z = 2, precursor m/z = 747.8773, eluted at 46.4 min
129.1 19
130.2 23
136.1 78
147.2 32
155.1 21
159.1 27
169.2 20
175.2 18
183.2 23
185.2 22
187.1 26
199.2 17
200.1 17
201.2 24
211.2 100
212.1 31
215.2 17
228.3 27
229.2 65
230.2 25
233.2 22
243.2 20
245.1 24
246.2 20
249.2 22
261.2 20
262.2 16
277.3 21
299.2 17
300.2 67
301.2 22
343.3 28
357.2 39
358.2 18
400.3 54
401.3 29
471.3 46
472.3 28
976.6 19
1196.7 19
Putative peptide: (+42.01)-SVAGYEDFLAGPVK 99%
Mods: acetylation on the N-terminus
Chemical formula: C69H103N15O22
Protein: Adenylyl cyclase-associated protein 1 isoform X1 (LOC410158, A0A7M7R415)
Position in protein: 370-383
Taxon: Apis mellifera
Precursor neutral mass: 1493.740 Da
Annotation: [(211.2, "b2-H2O"), (136.1, "immonium Y"), (300.2, "b3"), (229.2, "b2"), (400.3, "y4"), (471.3, "y5"), (357.2, "b4"), (147.2, "y1"), (343.3, "y3"), (228.3, "y2-H2O"), (201.2, "a2"), (130.2, "b1 or y1-NH3"), (246.2, "y2"), (129.1, "y1-H2O")]

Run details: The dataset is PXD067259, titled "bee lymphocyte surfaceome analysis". Source organism: Apis mellifera. Sample conditions: material: hemocytes; extract: cell-surface tryptic shaving peptides. Digestion protease: trypsin. Spectra were recorded on Orbitrap Exploris 240 using HCD fragmentation. Fragment tolerance: 0.5 m/z.